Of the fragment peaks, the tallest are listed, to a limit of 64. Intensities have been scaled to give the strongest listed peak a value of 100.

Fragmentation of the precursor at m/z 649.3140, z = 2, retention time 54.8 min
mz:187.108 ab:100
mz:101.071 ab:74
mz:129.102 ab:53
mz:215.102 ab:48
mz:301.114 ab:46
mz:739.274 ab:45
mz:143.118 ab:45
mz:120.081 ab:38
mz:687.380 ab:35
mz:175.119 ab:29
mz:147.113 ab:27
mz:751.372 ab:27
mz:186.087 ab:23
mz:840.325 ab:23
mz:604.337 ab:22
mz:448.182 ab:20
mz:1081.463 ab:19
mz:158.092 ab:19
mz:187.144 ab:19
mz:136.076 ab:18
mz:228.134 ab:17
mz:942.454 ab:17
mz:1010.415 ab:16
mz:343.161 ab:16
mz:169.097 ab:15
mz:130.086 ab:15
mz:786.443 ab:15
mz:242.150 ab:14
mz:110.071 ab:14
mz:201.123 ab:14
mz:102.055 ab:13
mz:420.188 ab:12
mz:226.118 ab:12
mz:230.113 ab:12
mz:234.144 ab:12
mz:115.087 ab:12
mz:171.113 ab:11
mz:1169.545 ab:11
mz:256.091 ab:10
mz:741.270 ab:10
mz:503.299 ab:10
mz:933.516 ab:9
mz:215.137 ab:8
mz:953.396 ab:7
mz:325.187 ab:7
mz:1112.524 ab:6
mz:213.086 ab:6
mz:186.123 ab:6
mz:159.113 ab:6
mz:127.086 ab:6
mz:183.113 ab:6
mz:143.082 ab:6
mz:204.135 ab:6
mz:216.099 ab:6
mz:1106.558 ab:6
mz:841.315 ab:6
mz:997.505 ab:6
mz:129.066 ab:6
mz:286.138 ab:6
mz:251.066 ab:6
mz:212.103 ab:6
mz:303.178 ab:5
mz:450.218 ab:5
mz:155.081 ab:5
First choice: (+57.02)-AGDFVM(+15.99)TSIQR [90%]
PTMs: carbamidomethylation on the N-terminus and oxidation on M6 | Elemental formula: C54H88N16O19S | Theoretical neutral mass: 1296.6132 Da | Matched intensity: 36% | Bonds covered: 9 of 10 | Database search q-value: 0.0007 | Precursor neutral mass: 1296.613 Da | Order taken from the database: S8-I9
Marked peaks: a1 101.071, immonium F 120.081, b1 129.066, a2 158.092, y1 175.119, b2 186.087, b3 301.114, y2 303.178, a4 420.188, b4 448.182, y4 503.299, y5 604.337, y6-CH4SO 687.380, y6 751.372, y7-CH4SO 786.443, y8-CH4SO 933.516, y8 997.505, y9 1112.524, y10 1169.545

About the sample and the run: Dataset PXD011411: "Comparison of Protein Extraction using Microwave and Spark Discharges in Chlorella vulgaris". Sample from Chlorella vulgaris. The study compares protein extraction from the green alga Chlorella vulgaris by classical microwave treatment and by a self-developed spark discharge (plasma), and looks at protein modifications to judge which method is gentler. Proteins were recovered from the supernatant and the pellet, processed either directly after treatment or after 2 h incubation on ice. Sample details: material: whole cells; treatment: spark discharge; extract: pellet; time: directly processed. Protease for the digest: trypsin. Fragmentation: HCD; instrument: Q Exactive.